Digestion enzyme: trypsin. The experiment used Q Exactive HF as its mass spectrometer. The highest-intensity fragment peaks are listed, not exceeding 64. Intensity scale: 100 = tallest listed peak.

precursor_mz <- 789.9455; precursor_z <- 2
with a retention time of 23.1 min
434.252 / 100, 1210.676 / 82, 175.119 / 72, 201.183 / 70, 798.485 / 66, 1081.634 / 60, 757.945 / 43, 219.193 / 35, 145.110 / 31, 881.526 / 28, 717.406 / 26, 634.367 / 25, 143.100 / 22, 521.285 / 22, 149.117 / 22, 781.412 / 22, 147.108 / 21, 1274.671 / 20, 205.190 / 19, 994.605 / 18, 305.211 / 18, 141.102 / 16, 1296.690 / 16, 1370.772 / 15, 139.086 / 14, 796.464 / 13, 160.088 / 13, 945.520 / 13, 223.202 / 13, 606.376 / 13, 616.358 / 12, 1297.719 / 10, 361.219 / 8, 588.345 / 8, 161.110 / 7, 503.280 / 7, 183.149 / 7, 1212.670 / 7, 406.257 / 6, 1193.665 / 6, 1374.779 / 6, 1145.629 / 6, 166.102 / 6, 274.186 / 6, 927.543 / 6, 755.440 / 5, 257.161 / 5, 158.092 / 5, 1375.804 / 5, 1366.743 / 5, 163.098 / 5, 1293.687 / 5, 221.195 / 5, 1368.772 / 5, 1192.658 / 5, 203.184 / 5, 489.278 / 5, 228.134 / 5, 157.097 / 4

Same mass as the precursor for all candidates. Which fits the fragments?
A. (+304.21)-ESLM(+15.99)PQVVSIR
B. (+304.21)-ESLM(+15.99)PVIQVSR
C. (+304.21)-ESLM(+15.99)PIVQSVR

(+304.21)-ESLM(+15.99)PIVQSVR, candidate C.

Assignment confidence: near certain
Ion assignments:
ion	m/z
y1-NH3	158.092
y1	175.119
y2-NH3	257.161
y2	274.186
whole tag	305.211
y3	361.219
a1	406.257
b1	434.252
y4	489.278
b2-H2O	503.280
b2	521.285
y5	588.345
a3	606.376
b3-H2O	616.358
b3	634.367
b4-CH4SO	717.406
prec-CH4SO++	757.945
b4	781.412
y7	798.485
b6-CH4SO	927.543
y8	945.520
y9-CH4SO	994.605
y10-CH4SO	1081.634
y10	1145.629